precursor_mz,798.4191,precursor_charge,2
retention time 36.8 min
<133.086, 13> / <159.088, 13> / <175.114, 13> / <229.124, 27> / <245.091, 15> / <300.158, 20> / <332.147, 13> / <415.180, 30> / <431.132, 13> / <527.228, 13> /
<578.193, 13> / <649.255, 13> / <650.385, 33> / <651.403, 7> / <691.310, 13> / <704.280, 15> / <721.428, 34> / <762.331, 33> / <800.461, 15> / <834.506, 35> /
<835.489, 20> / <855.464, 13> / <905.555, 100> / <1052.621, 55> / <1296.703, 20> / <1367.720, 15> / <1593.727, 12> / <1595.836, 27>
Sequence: LDADEFALANYLIK
Probability: 99%
Next best: -
Modified residues: none
Molecular formula: C74H114N16O23
Calculated monoisotopic mass: 1594.8243 Da
Explained intensity: 68%
Backbone bonds with an ion: 8 of 13
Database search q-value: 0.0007
Neutral mass: 1594.824 Da
Order not fixed by the main ion series: L1-D2, N10-K14
Annotation: 650.385 is y5 | 721.428 is y6 | 834.506 is y7 | 905.555 is y8 | 1052.621 is y9 | 1296.703 is y11 | 1367.720 is y12 | 229.124 is b2 | 300.158 is b3 | 415.180 is b4 | 691.310 is b6 | 762.331 is b7 | 1595.836 is prec

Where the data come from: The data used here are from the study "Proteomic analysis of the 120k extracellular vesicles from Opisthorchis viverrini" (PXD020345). The sample was taken from Opisthorchis viverrini. The sample: material: 120k extracellular vesicles from adult worm excretory/secretory products; medium: RPMI 1640 with 1% glucose; extract: intravesicular cargo proteins (sonication release); fraction: gel slice 2. Digest: trypsin. Spectrometer: TripleTOF 6600.